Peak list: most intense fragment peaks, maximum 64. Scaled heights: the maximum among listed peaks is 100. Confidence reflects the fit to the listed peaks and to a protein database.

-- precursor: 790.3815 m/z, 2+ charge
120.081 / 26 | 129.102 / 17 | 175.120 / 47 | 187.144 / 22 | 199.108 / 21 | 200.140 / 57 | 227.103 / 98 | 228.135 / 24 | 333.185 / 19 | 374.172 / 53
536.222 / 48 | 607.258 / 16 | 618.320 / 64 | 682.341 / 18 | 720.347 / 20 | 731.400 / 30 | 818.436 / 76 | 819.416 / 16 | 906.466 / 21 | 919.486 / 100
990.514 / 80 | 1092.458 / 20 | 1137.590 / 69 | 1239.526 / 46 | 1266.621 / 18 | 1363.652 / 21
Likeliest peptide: ESPEFATSLGLDTGR
Match probability: 99%
Could also be: n/a
Modified residues: none
Molecular formula: C67H106N18O26
Calculated monoisotopic mass: 1578.7526 Da
Bond coverage: 10 of 14
Observed mass: 1578.748 Da
What each peak is: imm. F = 120.081 | y1 = 175.120 | PE-CO internal = 199.108 | PE internal = 227.103 | y3 = 333.185 | PEF internal = 374.172 | y6 = 618.320 | y13^2 = 682.341 | y7 = 731.400 | y8 = 818.436 | y9 = 919.486 | y10 = 990.514 | y11 = 1137.590 | y12 = 1266.621

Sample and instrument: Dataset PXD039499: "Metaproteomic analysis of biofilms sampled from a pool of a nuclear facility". Biofilms were scraped from the walls of a nuclear facility storage pool at four locations. Each sample was analysed once by metaproteomics to identify taxa and compare the functions of the two main genera. The protease here was trypsin. Instrument used: Q Exactive HF.